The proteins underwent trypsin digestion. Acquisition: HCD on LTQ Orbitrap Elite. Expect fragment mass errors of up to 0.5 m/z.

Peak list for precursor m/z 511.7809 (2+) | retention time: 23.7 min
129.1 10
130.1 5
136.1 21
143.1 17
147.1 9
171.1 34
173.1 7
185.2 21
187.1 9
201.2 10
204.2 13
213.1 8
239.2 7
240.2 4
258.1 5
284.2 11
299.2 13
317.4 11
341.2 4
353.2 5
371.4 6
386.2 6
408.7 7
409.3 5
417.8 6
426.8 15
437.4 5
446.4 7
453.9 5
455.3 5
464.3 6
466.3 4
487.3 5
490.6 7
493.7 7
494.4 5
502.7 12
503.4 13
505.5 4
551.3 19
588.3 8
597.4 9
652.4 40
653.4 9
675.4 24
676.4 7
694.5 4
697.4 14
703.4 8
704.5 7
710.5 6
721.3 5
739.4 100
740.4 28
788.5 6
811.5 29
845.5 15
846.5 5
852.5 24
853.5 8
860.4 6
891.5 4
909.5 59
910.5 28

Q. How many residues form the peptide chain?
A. It has 10 residues.

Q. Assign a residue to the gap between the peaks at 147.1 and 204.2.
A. With a residue mass of 57.0, glycine (G) matches the gap of 57.1.

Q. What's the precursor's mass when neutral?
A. Evaluating 2 × (m/z − 1.00728) gives 1021.547 Da.

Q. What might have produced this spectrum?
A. LGLSTSM[+15.9949]LGK [0.99]

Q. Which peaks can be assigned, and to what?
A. y1-H2O at 129.1, a2 at 143.1, y1 at 147.1, b2 at 171.1, y2-NH3 at 187.1, y2 at 204.2, b3 at 284.2, y3-H2O at 299.2, b4-H2O at 353.2, b4 at 371.4, y8²⁺ at 426.8, y4 at 464.3, p-H2O²⁺ at 502.7, y5 at 551.3, y6 at 652.4, y6 iso1 at 653.4, y7-H2O at 721.3, y7 at 739.4, y7 iso1 at 740.4, y8 at 852.5, y8 iso1 at 853.5, y9-H2O at 891.5, y9 at 909.5, y9 iso1 at 910.5